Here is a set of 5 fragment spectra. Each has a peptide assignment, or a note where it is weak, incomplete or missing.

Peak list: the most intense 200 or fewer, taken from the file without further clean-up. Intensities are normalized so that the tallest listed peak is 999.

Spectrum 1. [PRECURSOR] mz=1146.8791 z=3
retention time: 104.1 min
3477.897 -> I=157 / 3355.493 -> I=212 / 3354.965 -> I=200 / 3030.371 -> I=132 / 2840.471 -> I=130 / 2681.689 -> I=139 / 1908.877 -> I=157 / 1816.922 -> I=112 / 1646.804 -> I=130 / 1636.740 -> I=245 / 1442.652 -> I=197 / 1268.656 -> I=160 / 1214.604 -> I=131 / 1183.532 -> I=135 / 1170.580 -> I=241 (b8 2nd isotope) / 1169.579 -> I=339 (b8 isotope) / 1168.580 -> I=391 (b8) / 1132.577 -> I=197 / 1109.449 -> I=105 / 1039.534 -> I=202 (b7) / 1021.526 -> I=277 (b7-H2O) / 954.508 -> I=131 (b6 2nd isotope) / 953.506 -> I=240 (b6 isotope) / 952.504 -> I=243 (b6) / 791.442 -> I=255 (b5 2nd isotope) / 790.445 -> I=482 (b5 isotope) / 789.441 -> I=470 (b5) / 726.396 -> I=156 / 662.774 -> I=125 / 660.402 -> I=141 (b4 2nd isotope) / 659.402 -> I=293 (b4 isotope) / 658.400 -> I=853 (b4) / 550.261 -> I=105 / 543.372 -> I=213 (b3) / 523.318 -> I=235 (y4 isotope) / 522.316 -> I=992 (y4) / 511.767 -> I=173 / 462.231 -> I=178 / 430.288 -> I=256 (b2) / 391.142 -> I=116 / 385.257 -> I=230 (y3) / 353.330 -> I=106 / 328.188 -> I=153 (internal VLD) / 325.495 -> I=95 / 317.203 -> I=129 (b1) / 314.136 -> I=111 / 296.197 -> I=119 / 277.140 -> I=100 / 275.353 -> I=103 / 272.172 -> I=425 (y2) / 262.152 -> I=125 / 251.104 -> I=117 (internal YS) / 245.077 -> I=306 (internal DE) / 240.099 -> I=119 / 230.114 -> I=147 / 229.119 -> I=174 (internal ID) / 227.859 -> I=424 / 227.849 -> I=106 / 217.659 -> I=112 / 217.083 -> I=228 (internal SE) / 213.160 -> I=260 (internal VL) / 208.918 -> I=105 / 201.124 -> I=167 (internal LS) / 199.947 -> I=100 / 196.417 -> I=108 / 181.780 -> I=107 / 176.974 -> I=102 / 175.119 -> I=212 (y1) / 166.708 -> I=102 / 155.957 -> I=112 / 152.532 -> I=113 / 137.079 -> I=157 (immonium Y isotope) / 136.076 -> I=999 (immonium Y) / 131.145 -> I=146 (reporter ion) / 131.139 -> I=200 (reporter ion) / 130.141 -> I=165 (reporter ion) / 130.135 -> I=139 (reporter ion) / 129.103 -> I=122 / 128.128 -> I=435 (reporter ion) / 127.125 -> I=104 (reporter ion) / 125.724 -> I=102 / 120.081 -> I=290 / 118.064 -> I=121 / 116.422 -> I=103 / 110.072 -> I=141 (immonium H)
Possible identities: {"(+229.16)-SLIDMYSEVLDELSGYDTGYTM(+15.99)ADHLPR isolated at M+2": "high, 90%"}
Mods: a TMT 6/10/11-plex tag on the N-terminus and oxidation on M22
Intensity explained: 63%
Bond coverage: 12 of 27

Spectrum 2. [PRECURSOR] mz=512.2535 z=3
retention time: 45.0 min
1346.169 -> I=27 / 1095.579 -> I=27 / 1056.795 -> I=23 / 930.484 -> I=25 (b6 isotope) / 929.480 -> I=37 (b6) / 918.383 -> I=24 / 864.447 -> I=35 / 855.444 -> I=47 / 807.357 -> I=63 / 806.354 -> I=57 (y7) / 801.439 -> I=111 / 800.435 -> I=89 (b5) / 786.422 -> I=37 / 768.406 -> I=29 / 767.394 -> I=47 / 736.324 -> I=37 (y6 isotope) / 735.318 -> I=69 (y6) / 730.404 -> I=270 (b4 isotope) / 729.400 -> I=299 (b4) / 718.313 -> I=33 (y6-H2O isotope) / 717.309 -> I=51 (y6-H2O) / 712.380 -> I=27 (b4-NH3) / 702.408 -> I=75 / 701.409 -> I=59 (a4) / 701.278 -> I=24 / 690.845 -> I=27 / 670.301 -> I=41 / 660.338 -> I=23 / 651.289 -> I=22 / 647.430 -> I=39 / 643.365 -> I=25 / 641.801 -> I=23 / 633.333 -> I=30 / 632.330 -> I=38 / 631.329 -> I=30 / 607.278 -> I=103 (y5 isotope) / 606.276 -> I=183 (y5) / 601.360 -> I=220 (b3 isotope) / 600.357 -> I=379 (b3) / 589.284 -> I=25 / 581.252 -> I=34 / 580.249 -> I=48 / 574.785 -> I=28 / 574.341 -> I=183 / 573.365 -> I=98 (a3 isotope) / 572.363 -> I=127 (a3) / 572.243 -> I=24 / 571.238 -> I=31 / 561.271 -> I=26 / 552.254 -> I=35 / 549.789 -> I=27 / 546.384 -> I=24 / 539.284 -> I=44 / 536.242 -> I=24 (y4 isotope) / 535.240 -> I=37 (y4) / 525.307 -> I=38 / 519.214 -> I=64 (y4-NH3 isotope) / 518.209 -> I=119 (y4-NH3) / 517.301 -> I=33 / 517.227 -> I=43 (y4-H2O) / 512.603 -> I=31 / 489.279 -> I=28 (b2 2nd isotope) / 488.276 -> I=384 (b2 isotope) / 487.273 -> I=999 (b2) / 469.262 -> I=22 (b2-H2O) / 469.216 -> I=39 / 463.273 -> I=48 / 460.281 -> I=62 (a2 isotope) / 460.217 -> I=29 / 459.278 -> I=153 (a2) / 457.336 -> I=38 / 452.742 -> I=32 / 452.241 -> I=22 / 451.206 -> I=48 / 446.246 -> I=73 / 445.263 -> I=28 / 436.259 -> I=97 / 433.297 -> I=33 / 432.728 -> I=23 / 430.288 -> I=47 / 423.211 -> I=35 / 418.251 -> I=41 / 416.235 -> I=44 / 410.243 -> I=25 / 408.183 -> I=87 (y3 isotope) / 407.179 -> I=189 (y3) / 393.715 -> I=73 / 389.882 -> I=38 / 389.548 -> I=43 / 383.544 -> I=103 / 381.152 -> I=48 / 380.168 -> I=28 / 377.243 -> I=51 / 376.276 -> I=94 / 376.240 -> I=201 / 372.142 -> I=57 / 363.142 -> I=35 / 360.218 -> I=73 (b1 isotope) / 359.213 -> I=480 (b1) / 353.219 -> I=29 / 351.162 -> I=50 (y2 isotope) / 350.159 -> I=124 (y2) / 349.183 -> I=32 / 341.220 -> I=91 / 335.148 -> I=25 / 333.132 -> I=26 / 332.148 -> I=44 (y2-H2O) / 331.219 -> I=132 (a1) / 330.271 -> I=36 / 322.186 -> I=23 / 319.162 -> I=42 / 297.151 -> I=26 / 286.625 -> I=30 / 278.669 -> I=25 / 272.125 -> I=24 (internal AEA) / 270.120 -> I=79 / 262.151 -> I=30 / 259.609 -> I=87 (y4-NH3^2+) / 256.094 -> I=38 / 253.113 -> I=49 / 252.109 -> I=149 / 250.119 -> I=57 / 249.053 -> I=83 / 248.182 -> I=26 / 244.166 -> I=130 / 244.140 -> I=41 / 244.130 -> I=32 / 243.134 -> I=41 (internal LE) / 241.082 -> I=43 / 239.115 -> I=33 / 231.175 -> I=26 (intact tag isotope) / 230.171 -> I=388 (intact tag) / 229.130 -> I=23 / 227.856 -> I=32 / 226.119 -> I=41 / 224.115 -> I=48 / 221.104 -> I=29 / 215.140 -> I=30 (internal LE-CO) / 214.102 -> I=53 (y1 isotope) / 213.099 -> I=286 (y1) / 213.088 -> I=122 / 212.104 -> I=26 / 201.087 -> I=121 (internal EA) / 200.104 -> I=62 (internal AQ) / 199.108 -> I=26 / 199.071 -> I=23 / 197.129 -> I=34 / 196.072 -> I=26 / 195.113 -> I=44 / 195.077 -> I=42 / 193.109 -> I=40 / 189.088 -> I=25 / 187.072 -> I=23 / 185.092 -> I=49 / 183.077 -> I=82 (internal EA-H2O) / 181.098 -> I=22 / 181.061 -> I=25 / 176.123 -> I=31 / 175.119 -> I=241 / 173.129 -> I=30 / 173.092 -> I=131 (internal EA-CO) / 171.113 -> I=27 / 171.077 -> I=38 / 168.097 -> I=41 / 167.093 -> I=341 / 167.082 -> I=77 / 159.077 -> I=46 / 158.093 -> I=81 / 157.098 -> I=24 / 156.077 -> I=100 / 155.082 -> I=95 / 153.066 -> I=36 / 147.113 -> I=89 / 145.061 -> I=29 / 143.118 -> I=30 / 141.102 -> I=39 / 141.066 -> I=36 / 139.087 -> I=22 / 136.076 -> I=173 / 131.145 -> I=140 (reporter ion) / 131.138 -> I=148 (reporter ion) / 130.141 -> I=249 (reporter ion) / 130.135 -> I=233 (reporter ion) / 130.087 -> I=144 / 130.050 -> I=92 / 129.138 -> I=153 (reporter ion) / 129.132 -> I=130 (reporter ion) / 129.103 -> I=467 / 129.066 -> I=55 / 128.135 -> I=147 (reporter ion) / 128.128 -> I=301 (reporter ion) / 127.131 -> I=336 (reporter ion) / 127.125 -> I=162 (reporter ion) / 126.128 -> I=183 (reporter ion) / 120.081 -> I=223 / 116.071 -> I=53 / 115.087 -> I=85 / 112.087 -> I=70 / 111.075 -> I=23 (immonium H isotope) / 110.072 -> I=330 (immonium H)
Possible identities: {"(+229.16)-EQLEAEAQGHH(+57.02)": "low, 60%", "(+229.16)-EQLEAEAQGH(+57.02)H": "very low, 15%"}
These differ only in where the modification sits.

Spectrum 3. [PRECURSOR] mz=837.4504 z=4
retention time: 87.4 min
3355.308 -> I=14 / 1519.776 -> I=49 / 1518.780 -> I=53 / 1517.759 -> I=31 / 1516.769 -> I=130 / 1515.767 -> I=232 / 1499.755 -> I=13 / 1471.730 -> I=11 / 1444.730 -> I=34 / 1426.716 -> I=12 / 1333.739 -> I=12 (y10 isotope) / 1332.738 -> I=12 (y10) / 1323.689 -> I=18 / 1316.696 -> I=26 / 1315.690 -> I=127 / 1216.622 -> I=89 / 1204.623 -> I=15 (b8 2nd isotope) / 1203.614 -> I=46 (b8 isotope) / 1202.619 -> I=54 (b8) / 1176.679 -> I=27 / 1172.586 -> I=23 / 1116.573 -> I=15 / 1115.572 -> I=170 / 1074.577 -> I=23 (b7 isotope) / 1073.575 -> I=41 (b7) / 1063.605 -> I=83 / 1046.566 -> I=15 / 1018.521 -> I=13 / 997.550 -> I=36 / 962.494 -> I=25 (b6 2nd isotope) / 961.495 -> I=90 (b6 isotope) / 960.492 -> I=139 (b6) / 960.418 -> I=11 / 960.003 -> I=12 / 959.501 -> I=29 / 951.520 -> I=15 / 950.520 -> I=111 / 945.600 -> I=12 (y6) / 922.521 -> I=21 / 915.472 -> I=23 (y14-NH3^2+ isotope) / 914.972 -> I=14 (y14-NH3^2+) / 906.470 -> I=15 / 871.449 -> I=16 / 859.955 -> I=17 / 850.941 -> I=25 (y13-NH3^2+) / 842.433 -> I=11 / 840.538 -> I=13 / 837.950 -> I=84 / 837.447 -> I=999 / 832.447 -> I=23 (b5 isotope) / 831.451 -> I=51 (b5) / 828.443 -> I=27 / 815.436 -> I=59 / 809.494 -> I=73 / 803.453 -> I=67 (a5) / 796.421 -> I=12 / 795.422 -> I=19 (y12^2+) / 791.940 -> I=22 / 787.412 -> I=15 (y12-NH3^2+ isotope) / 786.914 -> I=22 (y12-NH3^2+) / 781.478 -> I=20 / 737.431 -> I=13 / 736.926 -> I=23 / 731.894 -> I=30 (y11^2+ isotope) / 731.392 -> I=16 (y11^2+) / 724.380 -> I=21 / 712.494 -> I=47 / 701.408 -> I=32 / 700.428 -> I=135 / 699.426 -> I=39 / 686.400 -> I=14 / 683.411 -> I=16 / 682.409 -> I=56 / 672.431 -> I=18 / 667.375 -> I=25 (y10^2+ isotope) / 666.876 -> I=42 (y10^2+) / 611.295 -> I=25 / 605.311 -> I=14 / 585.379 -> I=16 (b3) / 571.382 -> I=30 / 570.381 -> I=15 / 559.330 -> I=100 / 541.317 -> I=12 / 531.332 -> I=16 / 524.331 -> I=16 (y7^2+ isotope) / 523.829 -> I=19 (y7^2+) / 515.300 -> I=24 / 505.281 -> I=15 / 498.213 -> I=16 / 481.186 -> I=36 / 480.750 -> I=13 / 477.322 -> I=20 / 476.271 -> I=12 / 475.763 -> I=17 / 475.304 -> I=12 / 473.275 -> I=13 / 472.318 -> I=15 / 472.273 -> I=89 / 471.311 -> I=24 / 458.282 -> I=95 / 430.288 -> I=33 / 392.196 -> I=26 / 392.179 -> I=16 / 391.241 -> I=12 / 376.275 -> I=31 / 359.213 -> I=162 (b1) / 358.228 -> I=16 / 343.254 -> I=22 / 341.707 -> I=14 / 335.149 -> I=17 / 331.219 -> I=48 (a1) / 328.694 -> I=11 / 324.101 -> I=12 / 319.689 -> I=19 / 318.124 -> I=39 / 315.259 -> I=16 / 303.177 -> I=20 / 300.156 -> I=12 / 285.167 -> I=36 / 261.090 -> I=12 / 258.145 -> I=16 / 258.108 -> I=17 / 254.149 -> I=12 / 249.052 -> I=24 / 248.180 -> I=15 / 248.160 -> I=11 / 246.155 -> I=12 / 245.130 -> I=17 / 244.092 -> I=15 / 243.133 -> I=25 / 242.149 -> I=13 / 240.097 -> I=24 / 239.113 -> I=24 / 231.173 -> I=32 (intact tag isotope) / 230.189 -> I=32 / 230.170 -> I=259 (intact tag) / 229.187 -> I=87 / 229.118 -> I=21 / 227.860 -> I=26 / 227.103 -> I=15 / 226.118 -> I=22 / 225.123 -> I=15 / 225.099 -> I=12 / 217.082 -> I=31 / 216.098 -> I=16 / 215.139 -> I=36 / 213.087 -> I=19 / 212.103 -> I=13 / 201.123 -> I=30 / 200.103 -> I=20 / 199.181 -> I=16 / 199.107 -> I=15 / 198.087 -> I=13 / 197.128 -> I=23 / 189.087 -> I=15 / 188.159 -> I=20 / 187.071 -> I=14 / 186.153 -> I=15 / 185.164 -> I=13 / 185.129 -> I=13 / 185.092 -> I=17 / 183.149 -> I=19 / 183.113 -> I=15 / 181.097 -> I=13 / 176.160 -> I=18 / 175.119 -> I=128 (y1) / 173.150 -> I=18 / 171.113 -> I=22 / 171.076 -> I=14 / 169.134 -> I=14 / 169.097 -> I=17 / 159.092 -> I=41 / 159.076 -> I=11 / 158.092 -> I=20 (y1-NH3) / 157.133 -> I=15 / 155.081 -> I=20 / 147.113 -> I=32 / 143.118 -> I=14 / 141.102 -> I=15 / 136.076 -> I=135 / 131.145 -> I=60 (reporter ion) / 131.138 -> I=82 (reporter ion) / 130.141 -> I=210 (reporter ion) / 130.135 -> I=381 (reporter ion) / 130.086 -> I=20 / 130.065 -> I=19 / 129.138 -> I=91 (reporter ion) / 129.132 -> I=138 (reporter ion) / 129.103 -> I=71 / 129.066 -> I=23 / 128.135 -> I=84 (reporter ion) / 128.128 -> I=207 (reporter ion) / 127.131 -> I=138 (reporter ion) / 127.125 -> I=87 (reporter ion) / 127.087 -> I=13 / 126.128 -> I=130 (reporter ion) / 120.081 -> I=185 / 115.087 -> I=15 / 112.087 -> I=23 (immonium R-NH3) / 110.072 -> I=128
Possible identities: {"(+229.16)-ELLDMELELIAQQQEGNDTTAIQK(+229.16)R isolated at M+2": "moderate, 80%", "(+229.16)-ELLDMELELIAQQ(+0.98)QEGNDTTAIQK(+229.16)R isolated at M+1": "very low, 5%"}
Deamidation and a 13C precursor both add about 1 Da.

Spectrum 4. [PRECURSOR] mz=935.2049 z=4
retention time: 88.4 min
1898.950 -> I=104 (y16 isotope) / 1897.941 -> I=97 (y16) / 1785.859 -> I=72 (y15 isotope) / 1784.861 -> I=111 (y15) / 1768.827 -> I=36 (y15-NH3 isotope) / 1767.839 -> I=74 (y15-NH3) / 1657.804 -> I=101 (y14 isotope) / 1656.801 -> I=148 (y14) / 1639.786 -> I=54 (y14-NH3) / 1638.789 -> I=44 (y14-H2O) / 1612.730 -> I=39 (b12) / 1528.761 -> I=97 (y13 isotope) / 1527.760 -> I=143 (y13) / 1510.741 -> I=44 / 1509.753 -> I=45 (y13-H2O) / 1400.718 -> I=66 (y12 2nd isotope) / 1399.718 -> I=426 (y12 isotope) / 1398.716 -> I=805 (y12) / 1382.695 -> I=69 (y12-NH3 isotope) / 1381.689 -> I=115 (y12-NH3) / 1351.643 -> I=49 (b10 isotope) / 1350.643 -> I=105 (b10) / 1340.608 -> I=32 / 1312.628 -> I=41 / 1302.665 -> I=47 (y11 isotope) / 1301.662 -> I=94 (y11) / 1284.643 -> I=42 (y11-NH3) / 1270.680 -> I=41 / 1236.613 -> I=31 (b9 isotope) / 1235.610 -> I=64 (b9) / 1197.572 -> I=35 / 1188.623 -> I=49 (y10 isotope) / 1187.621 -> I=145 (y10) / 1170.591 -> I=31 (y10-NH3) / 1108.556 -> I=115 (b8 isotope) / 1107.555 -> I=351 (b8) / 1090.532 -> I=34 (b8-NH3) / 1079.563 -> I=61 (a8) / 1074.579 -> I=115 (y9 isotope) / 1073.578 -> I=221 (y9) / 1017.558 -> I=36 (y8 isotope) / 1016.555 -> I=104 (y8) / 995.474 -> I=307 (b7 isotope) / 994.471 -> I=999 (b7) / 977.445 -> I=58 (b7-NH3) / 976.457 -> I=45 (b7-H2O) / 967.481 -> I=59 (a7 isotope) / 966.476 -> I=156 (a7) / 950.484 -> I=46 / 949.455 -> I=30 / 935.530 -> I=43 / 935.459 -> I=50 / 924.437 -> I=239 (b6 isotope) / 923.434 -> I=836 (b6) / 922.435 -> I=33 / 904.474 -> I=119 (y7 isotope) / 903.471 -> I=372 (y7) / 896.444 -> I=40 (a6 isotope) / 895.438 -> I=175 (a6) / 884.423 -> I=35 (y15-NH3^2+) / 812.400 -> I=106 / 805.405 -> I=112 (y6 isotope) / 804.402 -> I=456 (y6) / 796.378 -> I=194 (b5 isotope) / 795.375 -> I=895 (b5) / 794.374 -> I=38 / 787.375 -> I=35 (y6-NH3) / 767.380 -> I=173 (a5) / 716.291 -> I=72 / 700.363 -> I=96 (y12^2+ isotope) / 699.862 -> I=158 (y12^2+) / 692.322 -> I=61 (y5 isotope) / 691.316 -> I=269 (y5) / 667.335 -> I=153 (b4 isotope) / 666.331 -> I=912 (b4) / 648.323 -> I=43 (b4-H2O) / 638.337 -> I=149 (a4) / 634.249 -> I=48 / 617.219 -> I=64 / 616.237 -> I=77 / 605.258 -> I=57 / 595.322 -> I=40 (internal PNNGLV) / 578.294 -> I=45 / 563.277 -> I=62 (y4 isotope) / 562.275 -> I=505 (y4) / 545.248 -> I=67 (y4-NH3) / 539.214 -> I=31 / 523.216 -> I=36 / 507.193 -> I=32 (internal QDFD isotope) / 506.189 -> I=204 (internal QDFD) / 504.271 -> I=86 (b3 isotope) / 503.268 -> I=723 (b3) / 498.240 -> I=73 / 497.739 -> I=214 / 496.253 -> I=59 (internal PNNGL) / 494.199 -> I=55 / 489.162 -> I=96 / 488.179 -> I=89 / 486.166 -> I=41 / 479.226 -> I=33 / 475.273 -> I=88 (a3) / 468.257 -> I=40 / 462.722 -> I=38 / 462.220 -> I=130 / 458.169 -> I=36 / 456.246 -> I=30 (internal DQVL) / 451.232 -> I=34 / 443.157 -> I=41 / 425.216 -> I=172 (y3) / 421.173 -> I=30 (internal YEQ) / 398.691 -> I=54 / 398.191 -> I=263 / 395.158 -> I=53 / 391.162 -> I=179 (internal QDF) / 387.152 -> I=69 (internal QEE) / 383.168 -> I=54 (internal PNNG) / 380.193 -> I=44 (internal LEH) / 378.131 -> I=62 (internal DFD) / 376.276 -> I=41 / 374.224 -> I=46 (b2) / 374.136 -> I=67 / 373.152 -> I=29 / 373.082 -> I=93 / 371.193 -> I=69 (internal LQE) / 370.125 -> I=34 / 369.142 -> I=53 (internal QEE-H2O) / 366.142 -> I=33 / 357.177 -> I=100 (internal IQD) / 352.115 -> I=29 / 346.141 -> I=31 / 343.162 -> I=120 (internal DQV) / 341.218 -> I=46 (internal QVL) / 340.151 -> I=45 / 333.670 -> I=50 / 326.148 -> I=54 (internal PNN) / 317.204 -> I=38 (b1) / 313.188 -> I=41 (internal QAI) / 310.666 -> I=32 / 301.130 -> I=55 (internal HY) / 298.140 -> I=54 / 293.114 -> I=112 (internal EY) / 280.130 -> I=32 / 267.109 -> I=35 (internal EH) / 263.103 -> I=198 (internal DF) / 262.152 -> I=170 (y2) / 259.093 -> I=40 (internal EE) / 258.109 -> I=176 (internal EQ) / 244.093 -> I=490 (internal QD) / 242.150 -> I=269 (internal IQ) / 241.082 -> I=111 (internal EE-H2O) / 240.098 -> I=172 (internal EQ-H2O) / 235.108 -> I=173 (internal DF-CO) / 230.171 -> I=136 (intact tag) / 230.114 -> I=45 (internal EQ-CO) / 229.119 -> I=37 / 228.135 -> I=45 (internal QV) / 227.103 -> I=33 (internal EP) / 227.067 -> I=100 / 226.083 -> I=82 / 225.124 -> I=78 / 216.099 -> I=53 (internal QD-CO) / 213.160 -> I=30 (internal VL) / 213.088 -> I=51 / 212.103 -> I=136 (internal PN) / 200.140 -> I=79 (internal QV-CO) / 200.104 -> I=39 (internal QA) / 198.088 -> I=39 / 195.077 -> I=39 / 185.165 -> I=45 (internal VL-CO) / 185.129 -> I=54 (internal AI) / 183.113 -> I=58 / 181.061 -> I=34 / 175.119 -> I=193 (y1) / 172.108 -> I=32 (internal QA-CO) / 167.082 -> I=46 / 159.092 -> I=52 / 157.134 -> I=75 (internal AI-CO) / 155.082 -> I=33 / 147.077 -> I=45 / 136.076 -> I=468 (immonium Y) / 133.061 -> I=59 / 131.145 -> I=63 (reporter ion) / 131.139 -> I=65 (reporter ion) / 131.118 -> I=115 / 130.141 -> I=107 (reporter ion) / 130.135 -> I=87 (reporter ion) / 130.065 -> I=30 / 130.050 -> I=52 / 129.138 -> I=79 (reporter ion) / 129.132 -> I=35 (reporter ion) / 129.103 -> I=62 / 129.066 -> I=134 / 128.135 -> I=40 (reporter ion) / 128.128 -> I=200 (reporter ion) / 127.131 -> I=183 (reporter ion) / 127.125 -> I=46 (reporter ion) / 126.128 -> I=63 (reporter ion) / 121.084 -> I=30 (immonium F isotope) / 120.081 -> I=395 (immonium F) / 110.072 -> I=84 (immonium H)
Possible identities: {"(+229.16)-SGEYEQAIQDFDQVLQEEPNNGLVLEHYSR isolated at M+1": "very high, 99%"}
Mods: a TMT 6/10/11-plex tag on the N-terminus
Intensity explained: 83%
Bond coverage: 27 of 29

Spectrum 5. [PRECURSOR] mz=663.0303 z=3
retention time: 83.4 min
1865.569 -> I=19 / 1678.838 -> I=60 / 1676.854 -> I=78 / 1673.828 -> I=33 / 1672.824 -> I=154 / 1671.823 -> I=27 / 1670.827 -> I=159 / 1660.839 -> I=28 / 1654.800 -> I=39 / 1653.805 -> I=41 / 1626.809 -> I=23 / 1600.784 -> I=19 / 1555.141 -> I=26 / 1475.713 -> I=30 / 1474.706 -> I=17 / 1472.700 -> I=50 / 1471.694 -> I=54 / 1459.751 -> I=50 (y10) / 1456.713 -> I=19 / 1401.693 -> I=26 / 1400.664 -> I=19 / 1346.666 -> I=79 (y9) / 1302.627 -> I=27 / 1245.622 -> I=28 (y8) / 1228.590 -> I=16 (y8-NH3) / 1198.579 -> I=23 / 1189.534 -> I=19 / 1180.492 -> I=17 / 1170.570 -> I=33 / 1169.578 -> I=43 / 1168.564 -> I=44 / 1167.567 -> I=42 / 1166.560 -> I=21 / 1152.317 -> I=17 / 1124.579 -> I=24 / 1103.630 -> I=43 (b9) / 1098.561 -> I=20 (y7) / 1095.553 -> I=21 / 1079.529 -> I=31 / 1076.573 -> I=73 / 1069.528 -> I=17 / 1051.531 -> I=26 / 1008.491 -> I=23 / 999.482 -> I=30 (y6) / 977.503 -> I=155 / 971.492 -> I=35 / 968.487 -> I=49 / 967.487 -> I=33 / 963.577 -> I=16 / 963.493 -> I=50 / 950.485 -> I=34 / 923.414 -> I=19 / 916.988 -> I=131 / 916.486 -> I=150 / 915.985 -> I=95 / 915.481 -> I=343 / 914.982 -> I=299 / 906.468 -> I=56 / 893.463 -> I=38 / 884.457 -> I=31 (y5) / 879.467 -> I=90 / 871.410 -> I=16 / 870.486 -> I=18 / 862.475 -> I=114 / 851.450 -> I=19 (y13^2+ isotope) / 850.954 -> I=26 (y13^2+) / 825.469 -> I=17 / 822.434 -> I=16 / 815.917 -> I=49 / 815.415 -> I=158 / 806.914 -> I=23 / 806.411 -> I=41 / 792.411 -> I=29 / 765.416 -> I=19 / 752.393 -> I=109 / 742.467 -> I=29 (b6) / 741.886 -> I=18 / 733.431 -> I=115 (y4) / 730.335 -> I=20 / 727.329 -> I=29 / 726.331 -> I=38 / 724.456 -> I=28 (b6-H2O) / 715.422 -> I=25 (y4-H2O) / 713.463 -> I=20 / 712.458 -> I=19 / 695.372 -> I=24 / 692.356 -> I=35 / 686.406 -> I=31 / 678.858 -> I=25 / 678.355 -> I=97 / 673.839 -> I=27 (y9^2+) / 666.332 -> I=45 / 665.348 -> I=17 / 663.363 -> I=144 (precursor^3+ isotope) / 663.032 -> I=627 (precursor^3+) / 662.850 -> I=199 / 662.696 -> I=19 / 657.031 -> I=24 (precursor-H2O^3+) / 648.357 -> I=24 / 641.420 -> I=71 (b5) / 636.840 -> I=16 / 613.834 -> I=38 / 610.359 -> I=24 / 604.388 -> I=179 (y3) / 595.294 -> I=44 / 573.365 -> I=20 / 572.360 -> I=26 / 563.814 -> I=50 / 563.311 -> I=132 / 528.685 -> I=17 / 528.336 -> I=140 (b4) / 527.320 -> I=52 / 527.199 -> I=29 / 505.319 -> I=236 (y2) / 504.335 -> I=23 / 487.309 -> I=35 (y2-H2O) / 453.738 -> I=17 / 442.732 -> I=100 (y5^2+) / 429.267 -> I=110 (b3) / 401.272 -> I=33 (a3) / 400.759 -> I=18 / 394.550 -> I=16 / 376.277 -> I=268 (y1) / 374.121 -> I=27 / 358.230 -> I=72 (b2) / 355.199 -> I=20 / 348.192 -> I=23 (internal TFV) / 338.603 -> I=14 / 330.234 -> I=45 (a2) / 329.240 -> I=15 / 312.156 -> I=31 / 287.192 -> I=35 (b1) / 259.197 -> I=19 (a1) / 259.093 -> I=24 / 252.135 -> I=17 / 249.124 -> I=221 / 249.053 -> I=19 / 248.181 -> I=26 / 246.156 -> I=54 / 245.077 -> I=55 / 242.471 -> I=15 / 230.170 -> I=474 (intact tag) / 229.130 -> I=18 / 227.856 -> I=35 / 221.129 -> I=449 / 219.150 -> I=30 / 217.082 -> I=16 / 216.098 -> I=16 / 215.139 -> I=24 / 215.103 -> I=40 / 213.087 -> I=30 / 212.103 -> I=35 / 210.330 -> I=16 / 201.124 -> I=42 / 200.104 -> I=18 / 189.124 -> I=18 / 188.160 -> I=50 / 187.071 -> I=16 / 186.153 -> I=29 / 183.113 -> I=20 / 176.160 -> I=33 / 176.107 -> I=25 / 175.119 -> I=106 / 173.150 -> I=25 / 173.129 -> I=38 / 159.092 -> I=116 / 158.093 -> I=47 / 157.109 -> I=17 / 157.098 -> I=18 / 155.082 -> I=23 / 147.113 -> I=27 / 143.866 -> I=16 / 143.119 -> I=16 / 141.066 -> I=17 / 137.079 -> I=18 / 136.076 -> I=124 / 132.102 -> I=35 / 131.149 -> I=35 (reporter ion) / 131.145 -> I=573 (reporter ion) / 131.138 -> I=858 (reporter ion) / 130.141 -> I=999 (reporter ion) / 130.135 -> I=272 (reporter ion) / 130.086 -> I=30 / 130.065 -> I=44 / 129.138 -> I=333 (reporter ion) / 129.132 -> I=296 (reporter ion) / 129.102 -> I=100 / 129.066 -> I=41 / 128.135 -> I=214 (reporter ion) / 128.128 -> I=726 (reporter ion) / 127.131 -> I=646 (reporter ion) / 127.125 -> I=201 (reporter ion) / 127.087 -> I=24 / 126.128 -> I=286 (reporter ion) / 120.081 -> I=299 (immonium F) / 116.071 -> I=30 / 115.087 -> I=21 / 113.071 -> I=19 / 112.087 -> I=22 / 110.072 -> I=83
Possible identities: {"(+229.16)-GAAVITFVDEEVEK(+229.16) plus a sodium ion in place of a proton (+21.982 Da), site not determined": "high, 90%"}

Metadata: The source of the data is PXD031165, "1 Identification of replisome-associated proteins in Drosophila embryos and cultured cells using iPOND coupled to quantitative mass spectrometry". Taxon: Drosophila melanogaster. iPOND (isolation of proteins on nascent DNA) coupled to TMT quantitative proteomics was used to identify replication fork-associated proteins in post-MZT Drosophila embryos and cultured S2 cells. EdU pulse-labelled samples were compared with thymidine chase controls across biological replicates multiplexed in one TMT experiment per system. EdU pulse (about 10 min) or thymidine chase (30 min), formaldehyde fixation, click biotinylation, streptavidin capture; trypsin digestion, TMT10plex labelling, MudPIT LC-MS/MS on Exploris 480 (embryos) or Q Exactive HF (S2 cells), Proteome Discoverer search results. Experimental condition: extract: iPOND streptavidin pull-down of EdU-labelled nascent chromatin; multiplexed conditions: EdU pulse and thymidine chase replicates. Cleaved with trypsin. The experiment used HCD for fragmentation.